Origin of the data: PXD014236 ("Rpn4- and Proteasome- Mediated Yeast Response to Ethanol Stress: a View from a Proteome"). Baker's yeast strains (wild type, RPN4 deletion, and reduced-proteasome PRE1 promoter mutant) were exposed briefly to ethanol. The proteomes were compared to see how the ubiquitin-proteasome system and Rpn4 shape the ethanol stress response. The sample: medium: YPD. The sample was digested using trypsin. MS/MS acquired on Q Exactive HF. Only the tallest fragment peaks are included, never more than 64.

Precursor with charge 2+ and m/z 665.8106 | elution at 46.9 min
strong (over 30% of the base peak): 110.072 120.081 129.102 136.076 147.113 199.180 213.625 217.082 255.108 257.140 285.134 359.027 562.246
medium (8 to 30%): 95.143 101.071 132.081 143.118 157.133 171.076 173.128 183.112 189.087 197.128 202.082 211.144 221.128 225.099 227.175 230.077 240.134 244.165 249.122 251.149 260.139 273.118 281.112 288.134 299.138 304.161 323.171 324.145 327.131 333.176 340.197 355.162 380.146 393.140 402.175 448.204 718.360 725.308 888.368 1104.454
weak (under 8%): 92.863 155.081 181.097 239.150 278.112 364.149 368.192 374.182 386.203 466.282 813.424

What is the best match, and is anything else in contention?
ILSEYYNDADK 0.99

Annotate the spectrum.
147.11 y1, 333.18 y3, 448.20 y4, 562.25 y5, 725.31 y6, 888.37 y7, 1104.45 y9, 227.18 b2, 129.10 y1-H2O, 199.18 a2, 380.15 internal SEY, 393.14 internal YND, 136.08 imm(Y)